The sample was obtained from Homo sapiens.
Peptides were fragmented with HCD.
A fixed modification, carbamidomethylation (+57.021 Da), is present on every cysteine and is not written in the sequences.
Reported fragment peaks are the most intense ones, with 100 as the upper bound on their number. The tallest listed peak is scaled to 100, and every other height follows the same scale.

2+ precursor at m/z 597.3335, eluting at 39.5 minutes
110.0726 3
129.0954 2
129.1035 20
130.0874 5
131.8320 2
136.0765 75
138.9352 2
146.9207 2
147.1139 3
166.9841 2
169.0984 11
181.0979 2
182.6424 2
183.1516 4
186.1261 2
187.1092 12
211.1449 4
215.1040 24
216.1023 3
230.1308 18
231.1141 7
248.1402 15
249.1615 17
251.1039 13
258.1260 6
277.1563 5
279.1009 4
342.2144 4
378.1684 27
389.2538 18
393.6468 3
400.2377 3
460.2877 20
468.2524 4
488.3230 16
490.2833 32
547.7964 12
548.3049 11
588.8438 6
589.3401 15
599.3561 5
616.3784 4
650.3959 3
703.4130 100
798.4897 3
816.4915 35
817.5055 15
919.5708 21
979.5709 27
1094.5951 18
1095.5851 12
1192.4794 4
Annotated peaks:
- 147.1139: y1 +K
- 389.2538: y4 +GGK
- 488.3230: y5 +V
- 616.3784: y6 +Q
- 703.4130: y7 +S
- 816.4915: y8 +L
- 979.5709: y9 +Y
- 490.2833: y9^2
- 1094.5951: y10 +D
- 547.7964: y10^2
- 215.1040: b2 +VD
- 378.1684: b3 +Y
- 129.1035: y1-H2O
- 130.0874: y1-NH3
- 599.3561: y6-NH3
- 798.4897: y8-H2O
- 400.2377: y8-NH3^2
- 187.1092: a2
- 186.1261: internal-GK
- 249.1615: internal-YL-CO
- 251.1039: internal-DY-CO
- 277.1563: internal-YL
- 279.1009: internal-DY
- 342.2144: internal-VGGK
- 136.0765: Y immonium
Suggested sequence: VDYLSQVGGKK - 0.99
PTMs: none
Taxon: Homo sapiens
Measured neutral mass: 1192.652 Da
Residues whose order the peaks leave open: G8-K10